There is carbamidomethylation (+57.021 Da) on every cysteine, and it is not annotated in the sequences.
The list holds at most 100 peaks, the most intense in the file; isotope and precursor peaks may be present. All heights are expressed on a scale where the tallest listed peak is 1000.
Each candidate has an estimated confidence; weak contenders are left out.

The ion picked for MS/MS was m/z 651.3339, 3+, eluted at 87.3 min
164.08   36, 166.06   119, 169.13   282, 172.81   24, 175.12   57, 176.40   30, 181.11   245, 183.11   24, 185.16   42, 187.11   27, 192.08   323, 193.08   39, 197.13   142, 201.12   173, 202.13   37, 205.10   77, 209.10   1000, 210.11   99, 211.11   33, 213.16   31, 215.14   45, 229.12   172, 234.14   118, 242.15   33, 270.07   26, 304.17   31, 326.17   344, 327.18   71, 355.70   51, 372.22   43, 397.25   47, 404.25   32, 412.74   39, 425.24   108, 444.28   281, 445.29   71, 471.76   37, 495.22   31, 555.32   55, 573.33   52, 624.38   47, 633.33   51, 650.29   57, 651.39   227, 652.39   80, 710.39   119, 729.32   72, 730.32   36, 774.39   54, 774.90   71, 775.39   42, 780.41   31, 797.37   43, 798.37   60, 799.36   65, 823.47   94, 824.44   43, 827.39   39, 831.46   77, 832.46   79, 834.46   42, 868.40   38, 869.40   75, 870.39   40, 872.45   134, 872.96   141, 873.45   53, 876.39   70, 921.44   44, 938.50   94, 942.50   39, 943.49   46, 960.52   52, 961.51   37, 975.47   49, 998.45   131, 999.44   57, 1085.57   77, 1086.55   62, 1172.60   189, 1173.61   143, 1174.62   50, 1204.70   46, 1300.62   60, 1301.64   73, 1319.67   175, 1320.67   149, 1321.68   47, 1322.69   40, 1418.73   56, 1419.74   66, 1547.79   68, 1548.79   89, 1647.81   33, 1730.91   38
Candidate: AHPVEVFSFDLHEPLSK
Assignment confidence: confident
Modified residues: none; Share of listed intensity explained: 60%; Cleavages seen: 12 of 16; Protein match: Endosomal/lysosomal proton channel TMEM175 (TMEM175, Q9BSA9); Residues the ladder does not order: A1-H2, P3-V4, P14-L15, S16-K17
Peaks accounted for: 234.14 is y(2) | 444.28 is y(4) | 573.33 is y(5) | 710.39 is y(6) | 355.70 is y(6)^2 | 823.47 is y(7) | 938.50 is y(8) | 1085.57 is y(9) | 1172.60 is y(10) | 1319.67 is y(11) | 1418.73 is y(12) | 1547.79 is y(13) | 774.39 is y(13)^2 | 872.45 is y(15)^2 | 209.10 is b(2) | 633.33 is b(6) | 780.41 is b(7) | 555.32 is y(5)-18 | 1301.64 is y(11)-18 | 181.11 is a(2) | 169.13 is int(PV-28) | 183.11 is int(LS-18) | 197.13 is int(PV) | 201.12 is int(LS) | 211.11 is int(VE-18) | 229.12 is int(VE) | 326.17 is int(PVE) | 425.24 is int(PVEV) | 202.13 is int(LS) M+1 | 210.11 is b(2) M+1 | 327.18 is int(PVE) M+1 | 445.29 is y(4) M+1 | 774.90 is y(13)^2 M+1 | 775.39 is y(13)^2 M+2 | 1320.67 is y(11) M+1 | 1321.68 is y(11) M+2 | 1322.69 is y(11) M+3 | 1419.74 is y(12) M+1 | 1548.79 is y(13) M+1

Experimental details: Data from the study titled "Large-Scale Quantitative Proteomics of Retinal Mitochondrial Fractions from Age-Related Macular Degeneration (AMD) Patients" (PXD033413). The sample was taken from Homo sapiens. Digested with trypsin. The experiment used Orbitrap Fusion Lumos as its mass spectrometer.